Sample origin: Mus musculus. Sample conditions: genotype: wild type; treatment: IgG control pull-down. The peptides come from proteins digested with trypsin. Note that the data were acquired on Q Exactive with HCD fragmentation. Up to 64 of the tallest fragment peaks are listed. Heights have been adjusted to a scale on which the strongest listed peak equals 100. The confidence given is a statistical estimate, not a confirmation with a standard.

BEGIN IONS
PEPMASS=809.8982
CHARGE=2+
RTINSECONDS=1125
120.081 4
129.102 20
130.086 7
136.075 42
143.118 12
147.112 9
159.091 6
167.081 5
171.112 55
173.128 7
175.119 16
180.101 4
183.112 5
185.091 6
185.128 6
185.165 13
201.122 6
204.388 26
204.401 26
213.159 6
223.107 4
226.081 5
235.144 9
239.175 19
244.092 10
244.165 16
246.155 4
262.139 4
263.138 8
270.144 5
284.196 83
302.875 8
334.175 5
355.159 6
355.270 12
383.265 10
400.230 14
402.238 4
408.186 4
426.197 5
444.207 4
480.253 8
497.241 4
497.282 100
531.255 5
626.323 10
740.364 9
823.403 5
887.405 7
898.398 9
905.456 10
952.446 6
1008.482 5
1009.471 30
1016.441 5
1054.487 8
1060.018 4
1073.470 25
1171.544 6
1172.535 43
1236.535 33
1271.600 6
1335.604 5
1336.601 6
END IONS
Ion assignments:
y1	175.119
y2	246.155
y4	400.230
y5	497.282
y6	626.323
y7	740.364
y8	887.405
y8++	444.207
y9	1016.441
y10	1073.470
y11	1236.535
y12	1335.604
b2	171.112
b3	284.196
b4	383.265
y5-NH3	480.253
y8-CH4SO	823.403
y9-CH4SO	952.446
y10-CH4SO	1009.471
y11-CH4SO	1172.535
y12-CH4SO	1271.600
a2	143.118
a4	355.270
AL internal	185.128
LV-CO internal	185.165
LV internal	213.159
NE-H2O internal	226.081
VY-CO internal	235.144
NE internal	244.092
VY internal	263.138
imm Y	136.075
y12 M+1	1336.601
Interpretation: VALVYGQ[+0.9840]M[+15.9949]NEPPGAR (confidence 0.99)
Modified residues: deamidation on Q7 and oxidation on M8
Chemical formula: C70H111N19O23S
Monoisotopic mass: 1617.7821 Da
Intensity explained: 70%
Backbone bonds with an ion: 12 of 14
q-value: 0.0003
Species: Mus musculus
Order not fixed by the main ion series: V1-A2, P12-G13